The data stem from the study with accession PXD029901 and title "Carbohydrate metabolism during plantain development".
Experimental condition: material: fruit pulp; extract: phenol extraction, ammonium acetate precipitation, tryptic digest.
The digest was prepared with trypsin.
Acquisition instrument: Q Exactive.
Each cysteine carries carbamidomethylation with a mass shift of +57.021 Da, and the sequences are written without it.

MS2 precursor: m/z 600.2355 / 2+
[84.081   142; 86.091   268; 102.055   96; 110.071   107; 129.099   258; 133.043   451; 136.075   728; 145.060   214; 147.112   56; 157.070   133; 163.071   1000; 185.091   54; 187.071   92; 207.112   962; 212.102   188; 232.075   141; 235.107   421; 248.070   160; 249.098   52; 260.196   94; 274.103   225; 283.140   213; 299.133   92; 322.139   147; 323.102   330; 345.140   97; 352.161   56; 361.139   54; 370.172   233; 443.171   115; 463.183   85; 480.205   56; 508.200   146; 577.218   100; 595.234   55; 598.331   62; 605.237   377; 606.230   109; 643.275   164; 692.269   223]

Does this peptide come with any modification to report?
The answer is no.

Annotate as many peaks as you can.
102.055 [E immonium]; 133.043 [C(cam) immonium]; 136.075 [Y immonium]; 145.060 [y2-H2O]; 163.071 [y2]; 185.091 [int. SP]; 187.071 [int. GE]; 207.112 [a2]; 212.102 [int. PN]; 232.075 [int. AC]; 235.107 [b2]; 248.070 [int. CS]; 274.103 [int. SGE]; 283.140 [int. PNA]; 299.133 [int. SPN]; 322.139 [b3]; 323.102 [y3]; 370.172 [int. SPNA]; 443.171 [int. PNAC]; 480.205 [a5]; 508.200 [b5]; 577.218 [b6-H2O]; 595.234 [b6]; 605.237 [y6]; 692.269 [y7]

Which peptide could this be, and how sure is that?
AYSGESPNACSG
Conf.: 99%

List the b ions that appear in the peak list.
b2, b3, b5 and b6.

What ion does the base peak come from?
m/z 163.071 is y2: the last 2 residues (SG), charge 1+.

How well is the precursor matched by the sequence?
The calculated m/z equals 600.2353; accordingly, the error equals +0.3 ppm.